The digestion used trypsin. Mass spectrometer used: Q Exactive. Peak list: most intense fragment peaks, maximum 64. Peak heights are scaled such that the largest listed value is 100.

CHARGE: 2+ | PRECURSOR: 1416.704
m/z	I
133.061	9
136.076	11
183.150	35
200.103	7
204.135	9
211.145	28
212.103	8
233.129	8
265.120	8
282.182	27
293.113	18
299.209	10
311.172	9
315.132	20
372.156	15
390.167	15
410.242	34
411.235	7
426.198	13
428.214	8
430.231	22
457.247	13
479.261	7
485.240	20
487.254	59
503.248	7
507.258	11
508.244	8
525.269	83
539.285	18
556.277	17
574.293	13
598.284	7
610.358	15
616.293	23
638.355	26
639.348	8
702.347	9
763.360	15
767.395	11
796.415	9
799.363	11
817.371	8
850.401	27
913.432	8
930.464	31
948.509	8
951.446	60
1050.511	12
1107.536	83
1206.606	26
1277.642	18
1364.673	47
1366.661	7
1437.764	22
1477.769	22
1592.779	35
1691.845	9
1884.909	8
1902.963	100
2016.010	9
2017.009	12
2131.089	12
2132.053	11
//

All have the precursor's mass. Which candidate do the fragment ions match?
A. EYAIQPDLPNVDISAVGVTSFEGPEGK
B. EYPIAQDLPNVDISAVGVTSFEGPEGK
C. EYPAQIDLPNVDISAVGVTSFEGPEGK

Choice B (EYPIAQDLPNVDISAVGVTSFEGPEGK). Tally of matched b and y ions: 22 for A, 25 for B and 23 for C.

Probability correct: 99%
Marked peaks:
- 136.076: imm. Y
- 183.150: internal-PI-CO
- 200.103: internal-AQ
- 204.135: y2
- 211.145: internal-PI
- 212.103: internal-PN
- 265.120: a2
- 282.182: internal-PIA
- 293.113: b2
- 311.172: internal-PNV
- 315.132: internal-AQD
- 372.156: b3-H2O
- 390.167: b3
- 410.242: internal-PIAQ
- 426.198: internal-PNVD
- 428.214: internal-IAQD
- 430.231: y4
- 485.240: b4-H2O
- 487.254: y5
- 503.248: b4
- 525.269: internal-PIAQD
- 539.285: internal-PNVDI
- 556.277: b5-H2O
- 574.293: b5
- 598.284: y6-H2O
- 616.293: y6
- 638.355: internal-PIAQDL
- 702.347: b6
- 763.360: y7
- 799.363: b7-H2O
- 817.371: b7
- 850.401: y8
- 913.432: b8-NH3
- 930.464: b8
- 951.446: y9
- 1050.511: y10
- 1107.536: y11
- 1206.606: y12
- 1277.642: y13
- 1364.673: y14
- 1477.769: y15
- 1592.779: y16
- 1691.845: y17
- 1884.909: y19-H2O
- 1902.963: y19
- 2016.010: y20
- 2017.009: y20 M+1
- 2131.089: y21